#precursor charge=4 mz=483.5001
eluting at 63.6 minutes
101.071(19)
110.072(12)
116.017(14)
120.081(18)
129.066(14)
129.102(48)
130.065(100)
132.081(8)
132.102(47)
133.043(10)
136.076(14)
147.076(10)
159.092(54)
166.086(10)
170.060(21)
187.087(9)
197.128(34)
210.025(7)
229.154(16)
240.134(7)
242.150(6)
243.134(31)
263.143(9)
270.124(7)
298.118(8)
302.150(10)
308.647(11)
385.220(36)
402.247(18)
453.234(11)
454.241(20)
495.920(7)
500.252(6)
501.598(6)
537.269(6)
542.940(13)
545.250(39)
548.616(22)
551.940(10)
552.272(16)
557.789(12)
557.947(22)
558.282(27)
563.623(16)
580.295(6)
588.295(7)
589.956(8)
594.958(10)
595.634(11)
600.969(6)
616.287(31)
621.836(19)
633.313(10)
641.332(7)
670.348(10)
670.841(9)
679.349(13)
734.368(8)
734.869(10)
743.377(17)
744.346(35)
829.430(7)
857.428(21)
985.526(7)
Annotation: y1 +L 132.102; b3 +RLD 385.220; b4 +C[+57.0215] 545.250; b5 +A 616.287; b5++ 308.647; b6 +Q 744.346; b7 +L 857.428; b8 +K 985.526; b9++ +E 557.789; b10++ +K 621.836; b11++ +N[+0.9840] 679.349; b11+++ 453.234; b12++ +Q 743.377; b12+++ 495.920; b13+++ +W 557.947; y2-H2O 242.150; y2-NH3 243.134; b11-H2O++ 670.348; b11-NH3++ 670.841; b12-H2O++ 734.368; b12-NH3++ 734.869; a5 588.295; a7 829.430; immonium Q 101.071; immonium C(cam) 133.043; immonium W 159.092; b13+++ isotope 558.282
Putative peptide: RLDC[+57.0215]AQLKEKN[+0.9840]QWQL [95%]
Mods: carbamidomethylation on C4 and deamidation on N11
Error: -0.9 ppm
Matched intensity: 48%
Cleavages seen: 12 of 14
From protein: 2',3'-cyclic-nucleotide 3'-phosphodiesterase (CNP, P09543)
Species: Homo sapiens
Residues whose order the peaks leave open: R1-D3

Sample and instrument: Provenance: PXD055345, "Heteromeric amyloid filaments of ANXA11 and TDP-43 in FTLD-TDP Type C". Taxon: Homo sapiens. Sample details: material: prefrontal cortex, sarkosyl-insoluble filament extract; clinical group: FTLD-TDP type C; extract: sarkosyl-insoluble, chymotrypsin digest; fraction: 3. Proteins were proteolysed with chymotrypsin. Spectra from Q Exactive Plus, fragmentation method HCD.